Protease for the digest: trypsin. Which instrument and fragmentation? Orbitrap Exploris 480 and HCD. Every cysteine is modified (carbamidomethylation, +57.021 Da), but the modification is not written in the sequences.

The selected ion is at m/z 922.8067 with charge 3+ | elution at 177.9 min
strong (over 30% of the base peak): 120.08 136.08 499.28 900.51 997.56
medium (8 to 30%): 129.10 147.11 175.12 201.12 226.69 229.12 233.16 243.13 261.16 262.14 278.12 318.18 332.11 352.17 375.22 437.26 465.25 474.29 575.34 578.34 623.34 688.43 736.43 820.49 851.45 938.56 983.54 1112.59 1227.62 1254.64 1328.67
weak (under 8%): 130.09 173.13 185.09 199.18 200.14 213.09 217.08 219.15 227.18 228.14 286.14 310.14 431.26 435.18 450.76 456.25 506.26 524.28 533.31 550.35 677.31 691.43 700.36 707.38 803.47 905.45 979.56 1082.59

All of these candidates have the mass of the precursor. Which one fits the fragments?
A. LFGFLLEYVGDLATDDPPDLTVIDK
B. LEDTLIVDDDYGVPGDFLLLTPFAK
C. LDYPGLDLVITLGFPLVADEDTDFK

A, namely LFGFLLEYVGDLATDDPPDLTVIDK.

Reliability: confident
Fragment ions: 120.08: imm F, 129.10: y(1)-H2O, 130.09: y(1)-NH3, 136.08: imm Y, 147.11: y(1), 173.13: internal-TV-CO, 185.09: internal-DP-CO, 199.18: internal-LL-CO, 201.12: internal-TV, 213.09: internal-DP, 217.08: internal-TD, 227.18: internal-LL, 229.12: internal-DL, 233.16: a(2), 243.13: internal-LE, 261.16: b(2), 262.14: y(2), 286.14: internal-GDL, 310.14: internal-DPP, 318.18: b(3), 332.11: internal-TDD, 352.17: internal-FGF, 375.22: y(3), 431.26: internal-GFLL, 437.26: a(4), 450.76: y(8)^2+, 465.25: b(4), 474.29: y(4), 499.28: y(9)^2+, 524.28: internal-PPDLT, 575.34: y(5), 578.34: b(5), 623.34: internal-PPDLTV, 688.43: y(6), 700.36: y(13)^2+, 900.51: y(8), 979.56: y(9)-H2O, 983.54: b(8), 997.56: y(9), 1082.59: b(9), 1112.59: y(10), 1227.62: y(11), 1254.64: b(11), 1328.67: y(12)